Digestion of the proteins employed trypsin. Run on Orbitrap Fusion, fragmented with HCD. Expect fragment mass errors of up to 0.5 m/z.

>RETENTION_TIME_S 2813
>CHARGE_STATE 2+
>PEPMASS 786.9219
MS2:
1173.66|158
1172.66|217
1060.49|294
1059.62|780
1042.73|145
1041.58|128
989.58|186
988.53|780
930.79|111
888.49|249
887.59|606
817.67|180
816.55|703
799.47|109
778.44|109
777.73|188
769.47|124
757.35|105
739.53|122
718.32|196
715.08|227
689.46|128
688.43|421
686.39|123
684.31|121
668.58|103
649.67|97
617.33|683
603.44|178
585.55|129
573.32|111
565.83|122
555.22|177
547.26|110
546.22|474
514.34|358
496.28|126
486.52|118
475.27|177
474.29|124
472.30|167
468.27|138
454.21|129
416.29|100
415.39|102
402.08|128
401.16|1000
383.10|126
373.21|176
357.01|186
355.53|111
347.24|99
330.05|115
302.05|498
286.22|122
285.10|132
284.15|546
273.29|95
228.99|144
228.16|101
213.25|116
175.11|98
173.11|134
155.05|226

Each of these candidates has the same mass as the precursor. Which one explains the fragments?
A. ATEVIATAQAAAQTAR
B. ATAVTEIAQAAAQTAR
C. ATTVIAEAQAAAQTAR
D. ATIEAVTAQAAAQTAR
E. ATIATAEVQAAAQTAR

A = ATEVIATAQAAAQTAR. Matched ions (b and y): 18 for A, 12 for B, 13 for C, 16 for D and 11 for E.

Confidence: 99%
Peak annotations: y1 +R 175.11 | y3 +TA 347.24 | y4 +Q 475.27 | y5 +A 546.22 | y6 +A 617.33 | y7 +A 688.43 | y8 +Q 816.55 | y9 +A 887.59 | y10 +T 988.53 | y11 +A 1059.62 | y12 +I 1172.66 | b2 +AT 173.11 | b3 +E 302.05 | b4 +V 401.16 | b5 +I 514.34 | b7 +AT 686.39 | b8 +A 757.35 | y2-H2O 228.16 | y8-NH3 799.47 | y11-H2O 1041.58 | b2-H2O 155.05 | b3-H2O 284.15 | b5-H2O 496.28 | a4 373.21 | b4 iso1 402.08 | y5 iso1 547.26 | y7 iso1 689.46 | y8 iso1 817.67 | y9 iso1 888.49 | y10 iso1 989.58 | y11 iso1 1060.49 | y12 iso1 1173.66